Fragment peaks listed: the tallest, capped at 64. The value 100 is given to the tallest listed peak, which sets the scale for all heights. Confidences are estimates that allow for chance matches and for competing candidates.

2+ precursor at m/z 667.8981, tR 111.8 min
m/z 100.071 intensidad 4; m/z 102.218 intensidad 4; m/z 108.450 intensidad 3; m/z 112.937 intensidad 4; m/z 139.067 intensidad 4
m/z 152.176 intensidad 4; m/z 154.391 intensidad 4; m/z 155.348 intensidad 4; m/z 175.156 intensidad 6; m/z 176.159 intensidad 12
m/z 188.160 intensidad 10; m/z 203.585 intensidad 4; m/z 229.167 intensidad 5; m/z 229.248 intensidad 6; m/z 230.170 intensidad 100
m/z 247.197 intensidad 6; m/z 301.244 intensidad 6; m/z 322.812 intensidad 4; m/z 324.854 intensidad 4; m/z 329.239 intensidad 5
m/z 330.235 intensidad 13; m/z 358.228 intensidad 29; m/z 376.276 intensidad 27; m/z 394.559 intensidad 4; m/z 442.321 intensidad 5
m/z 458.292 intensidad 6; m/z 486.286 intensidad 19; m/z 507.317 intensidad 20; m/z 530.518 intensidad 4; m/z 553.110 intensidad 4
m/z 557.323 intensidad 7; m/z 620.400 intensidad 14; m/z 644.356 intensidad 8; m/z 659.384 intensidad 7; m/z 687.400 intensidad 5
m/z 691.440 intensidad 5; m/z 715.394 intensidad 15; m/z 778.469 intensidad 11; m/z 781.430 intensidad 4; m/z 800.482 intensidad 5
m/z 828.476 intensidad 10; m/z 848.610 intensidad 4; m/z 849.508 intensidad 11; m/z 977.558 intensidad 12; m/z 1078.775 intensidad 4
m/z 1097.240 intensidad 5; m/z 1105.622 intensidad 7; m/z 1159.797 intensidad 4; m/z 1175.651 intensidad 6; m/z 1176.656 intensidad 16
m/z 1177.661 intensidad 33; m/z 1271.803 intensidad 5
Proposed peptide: [+229.1629]-QQASAIMK[+229.1629]
Confidence: very high
Formula: C52[13C]8H105N13[15N]2O16S | Theoretical neutral mass: 1333.7794 Da | Mass error: +1.7 ppm | Backbone bonds with an ion: 7 of 7 | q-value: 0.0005 | Protein's organism: Oryctolagus cuniculus | Observed mass: 1333.782 Da
Ion assignments: 230.170 -> intact tag; 330.235 -> a1; 358.228 -> b1; 376.276 -> y1; 458.292 -> a2; 486.286 -> b2; 507.317 -> y2; 557.323 -> b3; 620.400 -> y3; 644.356 -> b4; 659.384 -> precursor-NH3(2+); 687.400 -> a5; 691.440 -> y4; 715.394 -> b5; 778.469 -> y5; 800.482 -> a6; 828.476 -> b6; 849.508 -> y6; 977.558 -> y7

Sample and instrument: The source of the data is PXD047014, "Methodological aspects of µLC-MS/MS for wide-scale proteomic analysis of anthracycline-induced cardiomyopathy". Species of origin: Oryctolagus cuniculus. Sample conditions: strain: New Zealand White; material: left ventricular myocardium; tmt channels: daunorubicin-treated and saline control, 3 animals each. The digesting enzyme was trypsin. MS2 spectra: HCD, acquired on Q Exactive.